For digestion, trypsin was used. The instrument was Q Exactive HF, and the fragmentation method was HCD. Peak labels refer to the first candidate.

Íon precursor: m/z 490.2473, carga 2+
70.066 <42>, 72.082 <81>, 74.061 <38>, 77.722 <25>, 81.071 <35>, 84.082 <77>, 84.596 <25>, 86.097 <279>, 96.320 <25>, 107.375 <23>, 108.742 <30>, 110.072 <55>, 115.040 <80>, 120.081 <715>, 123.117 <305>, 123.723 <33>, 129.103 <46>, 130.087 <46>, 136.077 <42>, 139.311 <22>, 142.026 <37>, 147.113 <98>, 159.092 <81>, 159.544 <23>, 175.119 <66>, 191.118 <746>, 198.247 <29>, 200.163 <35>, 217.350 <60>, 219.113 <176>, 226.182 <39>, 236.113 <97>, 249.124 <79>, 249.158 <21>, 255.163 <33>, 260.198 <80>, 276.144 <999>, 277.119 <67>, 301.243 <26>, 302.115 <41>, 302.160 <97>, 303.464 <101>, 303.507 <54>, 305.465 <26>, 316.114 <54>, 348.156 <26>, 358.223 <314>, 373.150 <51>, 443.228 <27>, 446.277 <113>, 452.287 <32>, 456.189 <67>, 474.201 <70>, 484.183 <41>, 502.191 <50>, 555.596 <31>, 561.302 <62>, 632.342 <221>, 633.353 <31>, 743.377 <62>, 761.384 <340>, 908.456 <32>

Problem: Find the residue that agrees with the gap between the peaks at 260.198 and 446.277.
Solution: The separation is 186.079, consistent with tryptophan (W) at residue mass 186.079.

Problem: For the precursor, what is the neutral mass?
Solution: 978.480 Da, obtained as 2 × (m/z − 1.00728).

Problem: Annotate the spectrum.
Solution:
147.11,y1 +K
260.20,y2 +L
446.28,y3 +W
561.30,y4 +D
632.34,y5 +A
761.38,y6 +E
908.46,y7 +F
219.11,b2 +AF
348.16,b3 +E
129.10,y1-H2O
130.09,y1-NH3
743.38,y6-H2O
191.12,a2
249.12,int FE-CO
277.12,int FE
302.12,int DW
316.11,int EAD
373.15,int ADW
502.19,int EADW
84.08,K-NH3 immonium
86.10,L/I immonium
120.08,F immonium
159.09,W immonium

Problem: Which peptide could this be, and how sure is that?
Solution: AFEADWLK
Confidence in the match: 0.99
Also possible: none in contention

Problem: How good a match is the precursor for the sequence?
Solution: Expected m/z 490.2478; deviation -1.1 ppm.